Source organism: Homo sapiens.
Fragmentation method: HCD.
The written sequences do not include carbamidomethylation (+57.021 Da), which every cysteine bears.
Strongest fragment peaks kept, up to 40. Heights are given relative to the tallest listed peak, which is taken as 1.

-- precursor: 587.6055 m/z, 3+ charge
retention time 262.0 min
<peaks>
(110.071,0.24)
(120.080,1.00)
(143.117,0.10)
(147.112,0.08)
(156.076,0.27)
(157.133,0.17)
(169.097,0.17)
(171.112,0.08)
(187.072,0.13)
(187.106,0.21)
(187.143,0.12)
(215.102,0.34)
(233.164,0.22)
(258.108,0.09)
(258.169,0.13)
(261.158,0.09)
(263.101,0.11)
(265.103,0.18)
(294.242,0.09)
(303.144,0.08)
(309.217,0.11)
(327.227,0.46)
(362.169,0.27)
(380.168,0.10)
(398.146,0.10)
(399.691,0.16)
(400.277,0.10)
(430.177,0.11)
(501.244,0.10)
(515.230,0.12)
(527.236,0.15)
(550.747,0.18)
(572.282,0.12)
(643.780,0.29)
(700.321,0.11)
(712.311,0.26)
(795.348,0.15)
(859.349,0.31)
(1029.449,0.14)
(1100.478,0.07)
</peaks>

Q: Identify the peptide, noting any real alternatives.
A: VDFLGEAGIM[Oxidation]GQFSHH
Conf.: secure
Could also be: none

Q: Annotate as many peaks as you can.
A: 120.080 is immonium F | 215.102 is b2 | 859.349 is y7 | 643.780 is y12^2 | 362.169 is b3 | 156.076 is y1 | 712.311 is y6 | 110.071 is immonium H | 233.164 is int(FL-28) | 187.106 is a2 | 550.747 is y10^2 | 795.348 is y7-64 | 527.236 is y4 | 1029.449 is y9 | 187.072 is int(GE) | 515.230 is y9^2 | 263.101 is int(DF) | 430.177 is y7^2 | 700.321 is y13^2 | 380.168 is y3 | 143.117 is int(LG-28) | 258.108 is int(GEA) | 261.158 is int(FL) | 171.112 is int(LG) | 1100.478 is y10

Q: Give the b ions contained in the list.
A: b2 and b3.

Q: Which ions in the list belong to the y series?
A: y1, y3, y4, y6, y7, y9, y10, y12 and y13.

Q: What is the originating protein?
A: Ephrin type-A receptor 2 (EPHA2, P29317), residues 658 to 673.

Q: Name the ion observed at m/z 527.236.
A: Peak at m/z 527.236, assigned y4: the last 4 residues (FSHH), charge 1+.